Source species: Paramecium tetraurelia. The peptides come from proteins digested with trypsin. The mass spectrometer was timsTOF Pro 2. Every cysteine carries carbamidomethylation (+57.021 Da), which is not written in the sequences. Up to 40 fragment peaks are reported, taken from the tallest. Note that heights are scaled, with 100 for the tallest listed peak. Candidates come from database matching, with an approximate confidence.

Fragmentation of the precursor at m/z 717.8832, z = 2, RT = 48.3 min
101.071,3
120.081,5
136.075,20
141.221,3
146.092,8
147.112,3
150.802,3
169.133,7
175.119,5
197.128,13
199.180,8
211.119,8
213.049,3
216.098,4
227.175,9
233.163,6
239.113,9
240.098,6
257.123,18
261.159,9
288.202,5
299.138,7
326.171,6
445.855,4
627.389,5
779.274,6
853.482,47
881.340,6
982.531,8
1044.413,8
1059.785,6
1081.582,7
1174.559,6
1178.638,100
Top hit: QQPVEPEPLELR - almost certain, 99%
Mods: none | Precursor mass error: +0.3 ppm | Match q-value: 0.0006 | Protein's organism: Paramecium tetraurelia | Observed mass: 1433.752 Da | Stretches of unproven order: P6-E7, P8-E10
Labelled peaks: 175.119 -> y_1; 288.202 -> y_2; 627.389 -> y_5; 853.482 -> y_7; 982.531 -> y_8; 1081.582 -> y_9; 1178.638 -> y_10; 257.123 -> b_2; 239.113 -> b_2-H2O; 240.098 -> b_2-NH3; 101.071 -> a_1; 169.133 -> int. PV-CO; 197.128 -> int. PV; 326.171 -> int. PVE